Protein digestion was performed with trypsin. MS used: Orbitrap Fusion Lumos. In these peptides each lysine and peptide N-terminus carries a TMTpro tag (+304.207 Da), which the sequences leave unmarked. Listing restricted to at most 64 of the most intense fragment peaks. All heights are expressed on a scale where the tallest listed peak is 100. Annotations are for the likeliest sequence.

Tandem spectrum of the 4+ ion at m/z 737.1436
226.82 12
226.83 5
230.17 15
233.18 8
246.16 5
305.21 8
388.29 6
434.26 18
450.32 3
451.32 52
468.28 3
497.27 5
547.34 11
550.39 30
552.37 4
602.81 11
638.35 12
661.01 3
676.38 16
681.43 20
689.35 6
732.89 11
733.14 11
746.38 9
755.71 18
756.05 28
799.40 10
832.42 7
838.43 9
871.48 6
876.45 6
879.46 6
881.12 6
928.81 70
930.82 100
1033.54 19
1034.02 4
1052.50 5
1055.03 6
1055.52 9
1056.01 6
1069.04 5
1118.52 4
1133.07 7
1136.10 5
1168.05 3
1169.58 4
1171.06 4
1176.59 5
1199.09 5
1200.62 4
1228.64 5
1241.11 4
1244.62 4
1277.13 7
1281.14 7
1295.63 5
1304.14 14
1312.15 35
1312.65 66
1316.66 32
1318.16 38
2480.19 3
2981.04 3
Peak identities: none made
Top hit: no reliable match
Observed mass: 2944.545 Da